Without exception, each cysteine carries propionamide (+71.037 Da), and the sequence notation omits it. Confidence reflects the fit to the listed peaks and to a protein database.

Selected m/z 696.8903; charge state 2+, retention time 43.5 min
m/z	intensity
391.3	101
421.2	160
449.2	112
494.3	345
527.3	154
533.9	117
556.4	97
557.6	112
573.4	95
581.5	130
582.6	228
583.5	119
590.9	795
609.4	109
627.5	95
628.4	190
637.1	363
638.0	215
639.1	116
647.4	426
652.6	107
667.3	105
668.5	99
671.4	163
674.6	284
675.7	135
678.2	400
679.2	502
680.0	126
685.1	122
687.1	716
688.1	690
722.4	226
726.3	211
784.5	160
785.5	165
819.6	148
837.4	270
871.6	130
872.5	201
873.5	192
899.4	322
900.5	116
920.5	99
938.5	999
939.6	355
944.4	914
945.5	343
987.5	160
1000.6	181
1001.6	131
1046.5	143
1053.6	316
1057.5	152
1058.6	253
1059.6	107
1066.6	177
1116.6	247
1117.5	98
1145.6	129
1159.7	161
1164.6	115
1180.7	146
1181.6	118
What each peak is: 494.3 y4; 533.9 y9^2; 556.4 b5; 590.9 y10^2; 609.4 y5; 647.4 y11^2; 671.4 b6; 722.4 y6; 784.5 b7; 837.4 y7; 899.4 b8; 900.5 b8 13C; 938.5 y8; 939.6 y8 13C; 1046.5 b9; 1066.6 y9; 1159.7 b10; 1180.7 y10; 1181.6 y10 13C
Sequence: VLNKTDLDFISK (99%)
Mods: none; Elemental formula: C63H105N15O20; Calculated mass: 1391.7660 Da; Error: +0.0 ppm; Explained intensity: 35%; Order not shown by the fragments: S11-K12

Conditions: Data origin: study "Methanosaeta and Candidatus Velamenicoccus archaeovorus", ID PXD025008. The sample: run type: fraction series; organism: Methanosaeta and Candidatus Velamenicoccus archaeovorus (enrichment culture); material: cells; medium: methanogenic medium with limonene as carbon source; extract: 10 000 S pellet (10kS cells); fraction: gel slice 10. Protease: trypsin. The fragmentation method was CID, and the measurements were made on LTQ Orbitrap Velos. MS2 resolution: low (0.5 m/z tolerance).